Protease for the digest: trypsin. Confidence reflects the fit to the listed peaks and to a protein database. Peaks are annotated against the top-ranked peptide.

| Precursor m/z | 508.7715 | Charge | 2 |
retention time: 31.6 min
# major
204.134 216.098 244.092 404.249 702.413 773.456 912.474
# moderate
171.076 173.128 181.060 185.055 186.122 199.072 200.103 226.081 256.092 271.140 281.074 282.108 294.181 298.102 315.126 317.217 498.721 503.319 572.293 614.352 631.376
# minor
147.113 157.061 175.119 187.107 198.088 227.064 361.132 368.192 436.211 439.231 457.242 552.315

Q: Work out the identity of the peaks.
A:
mz,ion
147.113,y1
204.134,y2
317.217,y3
404.249,y4
503.319,y5
631.376,y6
702.413,y7
773.456,y8
244.092,b2
315.126,b3
186.122,y2-18
187.107,y2-17
614.352,y6-17
226.081,b2-18
227.064,b2-17
298.102,b3-17
216.098,a2
200.103,int(AQ)
271.140,int(AAQ)

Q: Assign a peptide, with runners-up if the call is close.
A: NEAAQVSIGK - confident, 99%